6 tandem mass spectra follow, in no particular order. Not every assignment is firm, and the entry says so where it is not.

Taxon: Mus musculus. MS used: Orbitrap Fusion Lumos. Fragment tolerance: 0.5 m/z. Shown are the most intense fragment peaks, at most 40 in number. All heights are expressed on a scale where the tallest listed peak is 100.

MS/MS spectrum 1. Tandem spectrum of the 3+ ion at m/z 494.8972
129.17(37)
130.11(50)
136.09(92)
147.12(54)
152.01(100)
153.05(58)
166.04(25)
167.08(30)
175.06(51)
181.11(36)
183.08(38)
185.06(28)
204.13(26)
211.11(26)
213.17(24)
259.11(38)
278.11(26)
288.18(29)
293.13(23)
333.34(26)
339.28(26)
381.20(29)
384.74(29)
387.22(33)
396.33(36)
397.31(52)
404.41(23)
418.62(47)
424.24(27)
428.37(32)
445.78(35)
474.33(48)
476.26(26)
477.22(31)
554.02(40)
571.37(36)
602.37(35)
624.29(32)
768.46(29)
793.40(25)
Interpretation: T(ph)PPLQQS(ph)PSVIR, very high
Molecular formula: C58H101N17O24P2
Explained peaks:
175.06	y1
288.18	y2
387.22	y3
474.33	y4
571.37	y5
768.46	y7-H3PO4
384.74	y7-H3PO4++
181.11	b2-H3PO4
278.11	b3-H3PO4
554.02	y10-H3PO4++ or y9++

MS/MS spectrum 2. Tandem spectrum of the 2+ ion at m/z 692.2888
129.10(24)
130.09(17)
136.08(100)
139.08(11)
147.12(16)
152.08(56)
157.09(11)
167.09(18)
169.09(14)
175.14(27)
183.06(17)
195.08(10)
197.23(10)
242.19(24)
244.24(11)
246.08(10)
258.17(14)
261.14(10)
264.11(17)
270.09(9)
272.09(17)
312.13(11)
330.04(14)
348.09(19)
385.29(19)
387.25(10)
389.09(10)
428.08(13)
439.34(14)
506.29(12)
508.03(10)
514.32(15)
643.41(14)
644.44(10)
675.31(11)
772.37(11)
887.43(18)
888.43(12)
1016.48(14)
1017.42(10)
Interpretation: SS(ph)LEDEEEPIR, low or S(ph)SLEDEEEPIR, low
Explained peaks, taking the likeliest candidate:
175.14	y1
385.29	y3
514.32	y4
643.41	y5
887.43	y7
1016.48	y8
270.09	b3-H3PO4
157.09	b2-H3PO4 or y1-H2O
772.37	y6 or b7-H3PO4
888.43	y7 13C
1017.42	y8 13C

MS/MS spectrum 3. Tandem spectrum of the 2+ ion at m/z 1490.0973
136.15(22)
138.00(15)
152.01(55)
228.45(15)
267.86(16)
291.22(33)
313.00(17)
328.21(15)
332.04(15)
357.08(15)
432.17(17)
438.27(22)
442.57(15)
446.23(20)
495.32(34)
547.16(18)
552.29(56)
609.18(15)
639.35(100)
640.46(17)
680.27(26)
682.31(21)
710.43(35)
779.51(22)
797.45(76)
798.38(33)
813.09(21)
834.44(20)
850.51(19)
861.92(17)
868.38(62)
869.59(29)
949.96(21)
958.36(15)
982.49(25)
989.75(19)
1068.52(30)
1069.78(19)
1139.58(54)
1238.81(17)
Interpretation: not identified

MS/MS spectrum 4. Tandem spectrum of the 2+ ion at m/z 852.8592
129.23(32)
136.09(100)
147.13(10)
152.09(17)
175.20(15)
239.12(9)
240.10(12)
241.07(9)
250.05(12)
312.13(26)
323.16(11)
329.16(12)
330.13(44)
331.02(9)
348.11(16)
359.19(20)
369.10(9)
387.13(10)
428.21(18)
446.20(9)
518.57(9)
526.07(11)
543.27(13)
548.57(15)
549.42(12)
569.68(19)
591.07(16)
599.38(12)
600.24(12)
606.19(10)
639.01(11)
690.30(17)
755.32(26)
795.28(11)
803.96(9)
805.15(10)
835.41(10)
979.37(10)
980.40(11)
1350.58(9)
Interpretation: KQEELSSDFDS(ph)PSR, high
Molecular formula: C67H106N19O31P
Explained peaks:
175.20	y1
359.19	y3
526.07	y4
428.21	y4-H3PO4
543.27	y5-H3PO4
690.30	y6-H3PO4
805.15	y7-H3PO4
979.37	y9-H3PO4
1350.58	y12-H3PO4
239.12	b2-H2O
240.10	b2-NH3
369.10	b3-NH3
803.96	p-H3PO4++

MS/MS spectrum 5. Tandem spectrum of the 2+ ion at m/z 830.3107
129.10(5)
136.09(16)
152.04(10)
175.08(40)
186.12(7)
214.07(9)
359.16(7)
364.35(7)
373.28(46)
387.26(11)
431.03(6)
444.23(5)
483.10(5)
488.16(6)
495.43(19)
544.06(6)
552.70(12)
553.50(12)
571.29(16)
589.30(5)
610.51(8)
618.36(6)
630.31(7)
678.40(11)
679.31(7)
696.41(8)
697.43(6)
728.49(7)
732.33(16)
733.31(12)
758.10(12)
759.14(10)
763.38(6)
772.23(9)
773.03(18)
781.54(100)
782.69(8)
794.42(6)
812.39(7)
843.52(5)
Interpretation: GSS(ph)EDDEDTRTPDR, moderate or GS(ph)SEDDEDTRTPDR, very low
Explained peaks, taking the likeliest candidate:
175.08	y1
387.26	y3
488.16	y4
495.43	y8++
552.70	y9++
610.51	y10++
728.49	y6-NH3
843.52	y7-NH3
214.07	b3-H3PO4
772.23	a7
781.54	p-H3PO4++

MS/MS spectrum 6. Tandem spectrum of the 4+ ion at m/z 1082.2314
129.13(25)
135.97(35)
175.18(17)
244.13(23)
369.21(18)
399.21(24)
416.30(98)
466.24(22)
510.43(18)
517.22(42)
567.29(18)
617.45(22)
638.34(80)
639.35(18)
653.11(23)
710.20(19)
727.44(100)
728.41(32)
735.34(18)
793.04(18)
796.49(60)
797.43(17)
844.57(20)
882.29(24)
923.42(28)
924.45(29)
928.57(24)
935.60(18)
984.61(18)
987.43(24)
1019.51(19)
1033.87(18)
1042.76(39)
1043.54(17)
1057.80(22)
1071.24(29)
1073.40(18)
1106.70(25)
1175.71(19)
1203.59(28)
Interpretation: no confident match